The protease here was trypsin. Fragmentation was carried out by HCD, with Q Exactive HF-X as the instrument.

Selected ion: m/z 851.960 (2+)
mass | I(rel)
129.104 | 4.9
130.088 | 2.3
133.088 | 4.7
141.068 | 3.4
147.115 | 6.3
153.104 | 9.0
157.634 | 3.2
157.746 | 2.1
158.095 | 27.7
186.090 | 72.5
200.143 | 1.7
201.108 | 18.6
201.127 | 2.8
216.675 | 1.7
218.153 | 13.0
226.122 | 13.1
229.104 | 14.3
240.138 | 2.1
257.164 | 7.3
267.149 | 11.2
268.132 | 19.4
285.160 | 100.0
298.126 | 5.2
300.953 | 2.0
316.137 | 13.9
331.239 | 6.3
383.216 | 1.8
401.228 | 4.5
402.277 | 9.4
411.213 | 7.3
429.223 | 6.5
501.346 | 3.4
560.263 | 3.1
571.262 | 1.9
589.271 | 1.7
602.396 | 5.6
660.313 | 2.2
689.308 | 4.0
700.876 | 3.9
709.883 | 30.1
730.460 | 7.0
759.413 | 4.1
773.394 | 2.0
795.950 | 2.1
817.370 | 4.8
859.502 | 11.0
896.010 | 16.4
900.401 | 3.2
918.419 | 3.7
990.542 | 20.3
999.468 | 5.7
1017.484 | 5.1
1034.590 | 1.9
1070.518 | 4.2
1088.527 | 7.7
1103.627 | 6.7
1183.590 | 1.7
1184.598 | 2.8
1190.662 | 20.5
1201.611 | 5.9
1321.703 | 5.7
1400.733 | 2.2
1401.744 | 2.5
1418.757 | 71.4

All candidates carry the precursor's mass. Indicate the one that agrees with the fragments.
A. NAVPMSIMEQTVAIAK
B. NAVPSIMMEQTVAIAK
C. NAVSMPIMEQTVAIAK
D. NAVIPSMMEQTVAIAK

NAVPMSIMEQTVAIAK, listed as A. Matched b and y ions: 16 for A, 14 for B, 14 for C and 13 for D.

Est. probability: 0.99
Ion assignments:
m/z 285.160: b3
m/z 186.090: b2
m/z 1418.757: y13
m/z 709.883: y13^2
m/z 158.095: a2
m/z 1190.662: y11
m/z 990.542: y9
m/z 268.132: b3-NH3
m/z 201.108: internal PM-CO
m/z 229.104: internal PM
m/z 316.137: internal PMS
m/z 218.153: y2
m/z 267.149: b3-H2O
m/z 859.502: y8
m/z 402.277: y4
m/z 257.164: a3
m/z 730.460: y7
m/z 1103.627: y10
m/z 429.223: internal PMSI
m/z 147.115: y1
m/z 331.239: y3
m/z 1321.703: y12
m/z 602.396: y6
m/z 298.126: internal PMS-H2O
m/z 129.104: y1-H2O
m/z 759.413: y14^2
m/z 689.308: internal PMSIME
m/z 700.876: y13-H2O^2
m/z 501.346: y5
m/z 560.263: internal PMSIM
m/z 201.127: y2-NH3
m/z 1401.744: y13-NH3
m/z 130.088: y1-NH3
m/z 200.143: y2-H2O